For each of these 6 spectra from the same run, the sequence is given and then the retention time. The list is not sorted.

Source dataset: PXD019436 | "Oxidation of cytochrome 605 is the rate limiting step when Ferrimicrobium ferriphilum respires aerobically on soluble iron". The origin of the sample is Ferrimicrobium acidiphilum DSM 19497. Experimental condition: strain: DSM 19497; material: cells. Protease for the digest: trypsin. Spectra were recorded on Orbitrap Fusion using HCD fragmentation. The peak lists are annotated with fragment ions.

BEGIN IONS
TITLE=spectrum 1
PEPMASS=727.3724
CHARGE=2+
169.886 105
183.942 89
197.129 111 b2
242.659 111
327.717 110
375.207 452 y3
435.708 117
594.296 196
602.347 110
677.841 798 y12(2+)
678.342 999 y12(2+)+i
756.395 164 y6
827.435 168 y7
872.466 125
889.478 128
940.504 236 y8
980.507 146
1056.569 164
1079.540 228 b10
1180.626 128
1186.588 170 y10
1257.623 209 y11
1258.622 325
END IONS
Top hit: VPAMDLAMHLPMK
Match probability: 99%
Eluted at 38.9 min

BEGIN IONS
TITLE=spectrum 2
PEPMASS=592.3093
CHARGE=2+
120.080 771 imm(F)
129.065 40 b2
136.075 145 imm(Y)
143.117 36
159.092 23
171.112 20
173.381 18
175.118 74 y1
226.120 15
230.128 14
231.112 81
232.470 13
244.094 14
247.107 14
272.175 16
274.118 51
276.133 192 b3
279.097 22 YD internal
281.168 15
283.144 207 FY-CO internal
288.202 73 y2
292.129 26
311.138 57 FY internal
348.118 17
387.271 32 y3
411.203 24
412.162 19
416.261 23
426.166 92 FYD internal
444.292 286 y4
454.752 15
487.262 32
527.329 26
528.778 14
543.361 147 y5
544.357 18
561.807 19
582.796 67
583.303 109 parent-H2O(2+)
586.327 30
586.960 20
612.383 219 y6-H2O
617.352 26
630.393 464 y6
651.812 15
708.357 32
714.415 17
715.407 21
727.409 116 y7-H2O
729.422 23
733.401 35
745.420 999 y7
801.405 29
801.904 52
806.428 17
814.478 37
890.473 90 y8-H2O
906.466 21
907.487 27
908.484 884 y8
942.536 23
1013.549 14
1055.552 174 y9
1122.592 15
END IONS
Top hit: GAFYDSVGVLR
Match probability: 99%
Eluted at 32.8 min

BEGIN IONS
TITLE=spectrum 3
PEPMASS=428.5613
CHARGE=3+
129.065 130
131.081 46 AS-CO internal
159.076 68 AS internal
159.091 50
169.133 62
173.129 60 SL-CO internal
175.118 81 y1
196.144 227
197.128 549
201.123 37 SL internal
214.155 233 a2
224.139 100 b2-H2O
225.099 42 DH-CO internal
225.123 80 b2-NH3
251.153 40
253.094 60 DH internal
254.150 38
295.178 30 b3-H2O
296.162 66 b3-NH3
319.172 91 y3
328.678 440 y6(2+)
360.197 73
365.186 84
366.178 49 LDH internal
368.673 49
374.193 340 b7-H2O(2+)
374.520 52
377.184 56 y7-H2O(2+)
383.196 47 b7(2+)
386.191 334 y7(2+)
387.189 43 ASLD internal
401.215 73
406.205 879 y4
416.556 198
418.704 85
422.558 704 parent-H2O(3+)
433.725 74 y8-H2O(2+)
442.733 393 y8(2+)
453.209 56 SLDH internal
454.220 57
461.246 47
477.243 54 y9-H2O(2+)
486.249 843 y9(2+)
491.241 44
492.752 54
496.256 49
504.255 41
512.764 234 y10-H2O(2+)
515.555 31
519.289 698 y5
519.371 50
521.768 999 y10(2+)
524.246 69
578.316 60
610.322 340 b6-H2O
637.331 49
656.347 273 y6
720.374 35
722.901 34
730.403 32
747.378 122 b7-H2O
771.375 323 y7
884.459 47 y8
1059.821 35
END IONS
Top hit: QIASLDHLSSGR
Match probability: 99%
Eluted at 23.3 min

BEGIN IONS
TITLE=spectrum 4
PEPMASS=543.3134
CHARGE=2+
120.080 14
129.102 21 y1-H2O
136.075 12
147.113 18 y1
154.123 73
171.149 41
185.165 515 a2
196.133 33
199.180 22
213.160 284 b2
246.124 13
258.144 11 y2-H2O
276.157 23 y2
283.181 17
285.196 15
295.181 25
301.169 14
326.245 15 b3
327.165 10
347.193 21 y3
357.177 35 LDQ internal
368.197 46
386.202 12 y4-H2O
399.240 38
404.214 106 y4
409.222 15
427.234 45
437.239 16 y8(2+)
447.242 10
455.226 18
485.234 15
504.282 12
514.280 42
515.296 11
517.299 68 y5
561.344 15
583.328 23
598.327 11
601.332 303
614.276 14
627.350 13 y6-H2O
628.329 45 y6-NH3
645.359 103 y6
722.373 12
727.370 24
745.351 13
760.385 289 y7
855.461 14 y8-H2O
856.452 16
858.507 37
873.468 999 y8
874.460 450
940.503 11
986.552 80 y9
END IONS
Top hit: VILDQLGAEK
Match probability: 99%
Eluted at 27.8 min

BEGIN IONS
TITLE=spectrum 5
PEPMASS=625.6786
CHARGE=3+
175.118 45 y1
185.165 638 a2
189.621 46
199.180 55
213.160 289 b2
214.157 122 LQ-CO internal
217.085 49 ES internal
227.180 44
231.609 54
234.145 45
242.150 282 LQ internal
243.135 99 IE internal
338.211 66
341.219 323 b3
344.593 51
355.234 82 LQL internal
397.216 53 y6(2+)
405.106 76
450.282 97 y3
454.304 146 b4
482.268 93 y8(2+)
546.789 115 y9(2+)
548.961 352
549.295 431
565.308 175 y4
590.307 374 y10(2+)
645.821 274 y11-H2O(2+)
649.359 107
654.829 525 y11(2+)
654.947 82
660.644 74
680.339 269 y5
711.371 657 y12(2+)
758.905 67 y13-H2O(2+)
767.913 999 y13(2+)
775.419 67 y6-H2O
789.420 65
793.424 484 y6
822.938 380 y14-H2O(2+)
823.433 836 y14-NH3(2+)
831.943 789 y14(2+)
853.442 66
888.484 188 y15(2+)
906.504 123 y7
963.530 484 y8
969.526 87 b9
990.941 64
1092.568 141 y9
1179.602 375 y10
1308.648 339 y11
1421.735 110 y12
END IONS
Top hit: VLQLIESEGILDDFKR
Match probability: 99%
Eluted at 66.2 min

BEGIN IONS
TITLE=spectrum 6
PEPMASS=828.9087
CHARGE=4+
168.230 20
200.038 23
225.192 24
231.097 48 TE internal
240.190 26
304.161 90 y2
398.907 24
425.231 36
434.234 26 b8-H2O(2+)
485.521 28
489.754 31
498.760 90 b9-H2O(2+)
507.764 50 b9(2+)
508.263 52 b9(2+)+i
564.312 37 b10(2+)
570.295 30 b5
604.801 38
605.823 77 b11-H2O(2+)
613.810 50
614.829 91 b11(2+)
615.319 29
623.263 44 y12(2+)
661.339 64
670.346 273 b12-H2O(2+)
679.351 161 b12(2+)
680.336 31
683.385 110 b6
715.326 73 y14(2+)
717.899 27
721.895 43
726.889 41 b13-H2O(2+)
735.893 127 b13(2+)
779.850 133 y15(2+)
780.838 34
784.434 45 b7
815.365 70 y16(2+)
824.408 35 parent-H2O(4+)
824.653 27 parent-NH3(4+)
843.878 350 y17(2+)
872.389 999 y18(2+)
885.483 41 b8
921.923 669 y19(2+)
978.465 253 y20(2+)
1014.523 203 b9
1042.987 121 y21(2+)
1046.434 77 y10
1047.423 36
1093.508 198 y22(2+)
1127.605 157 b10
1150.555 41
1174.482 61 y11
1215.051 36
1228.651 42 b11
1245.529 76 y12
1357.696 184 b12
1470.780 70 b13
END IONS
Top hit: VRQDAITTEITEIVGGAEALAQGSHAMSGDER
Match probability: 99%
Eluted at 45.8 min